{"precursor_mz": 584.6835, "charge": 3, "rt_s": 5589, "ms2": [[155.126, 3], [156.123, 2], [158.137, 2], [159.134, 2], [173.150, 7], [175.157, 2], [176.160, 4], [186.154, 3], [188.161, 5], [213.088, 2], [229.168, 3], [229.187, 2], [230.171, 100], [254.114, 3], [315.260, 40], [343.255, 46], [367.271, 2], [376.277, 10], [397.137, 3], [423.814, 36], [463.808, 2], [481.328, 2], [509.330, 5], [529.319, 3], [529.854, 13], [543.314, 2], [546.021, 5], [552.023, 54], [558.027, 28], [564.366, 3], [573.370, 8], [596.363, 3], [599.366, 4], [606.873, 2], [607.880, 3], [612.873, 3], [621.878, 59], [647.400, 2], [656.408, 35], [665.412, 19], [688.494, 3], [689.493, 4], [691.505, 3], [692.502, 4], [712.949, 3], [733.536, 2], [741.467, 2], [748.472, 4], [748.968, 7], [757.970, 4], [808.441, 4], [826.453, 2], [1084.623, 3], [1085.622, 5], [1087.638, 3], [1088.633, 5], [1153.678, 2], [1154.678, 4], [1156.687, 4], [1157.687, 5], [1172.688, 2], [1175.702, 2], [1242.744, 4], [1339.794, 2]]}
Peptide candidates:
  [TMT6plex]-IPS[Phospho]SPDLK[TMT6plex]K[TMT6plex] [65%]
  [TMT6plex]-IPSS[Phospho]PDLK[TMT6plex]K[TMT6plex] [35%]
Localization is not certain.
Source protein: Potassium voltage-gated channel subfamily A member 2 (Kcna2, P63141) | Neutral mass: 1751.029 Da
Assigned peaks (top candidate): 230.171 intact tag, 552.023 parent-H3PO4³⁺, 343.255 b1, 315.260 a1, 423.814 y3²⁺, 656.408 y8-H3PO4²⁺, 529.854 y5²⁺, 376.277 y1, 573.370 y6²⁺, 509.330 b3-H3PO4, 808.441 b6-H3PO4, 596.363 b4-H3PO4, 564.366 y6-H2O²⁺, 607.880 y7-H3PO4²⁺, 213.088 int(PD), 481.328 y4²⁺, 367.271 y2²⁺, 733.536 y2

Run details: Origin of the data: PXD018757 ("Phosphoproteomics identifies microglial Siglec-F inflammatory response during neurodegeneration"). Origin (species): Mus musculus. Sample conditions: method: TMT labelled, phosphopeptide enrichment, LC-MS/MS. The protein sample was treated with trypsin for digestion. The experiment used HCD for fragmentation.